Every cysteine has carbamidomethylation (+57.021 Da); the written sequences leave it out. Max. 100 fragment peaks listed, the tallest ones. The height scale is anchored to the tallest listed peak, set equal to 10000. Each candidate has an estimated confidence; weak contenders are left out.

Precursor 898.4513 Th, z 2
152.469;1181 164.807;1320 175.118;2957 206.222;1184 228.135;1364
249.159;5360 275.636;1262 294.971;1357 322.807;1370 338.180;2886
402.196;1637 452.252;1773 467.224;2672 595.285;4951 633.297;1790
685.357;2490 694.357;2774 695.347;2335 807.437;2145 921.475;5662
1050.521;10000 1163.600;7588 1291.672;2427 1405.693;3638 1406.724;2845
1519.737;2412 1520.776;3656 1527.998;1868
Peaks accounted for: y1 = 175.118, IN internal = 228.135, a2 = 249.159, y2 = 338.180, y3 = 467.224, y4 = 595.285, b5 = 633.297, y5 = 694.357, y6 = 807.437, y7 = 921.475, y8 = 1050.521, y9 = 1163.600, y10 = 1291.672, y11 = 1405.693, y12 = 1519.737
Assignment: YINNQLENLVQEYR (near certain, 99%)
PTMs: none
Protein match: Intraflagellar transport protein 57 homolog (IFT57, Q9NWB7)
Position in protein: 306-319
Order taken from the database: Y1-I2

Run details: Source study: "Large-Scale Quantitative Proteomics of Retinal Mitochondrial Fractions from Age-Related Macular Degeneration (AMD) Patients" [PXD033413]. The sample was prepared from Homo sapiens. Digestion was done with trypsin. MS/MS acquired on Orbitrap Fusion Lumos.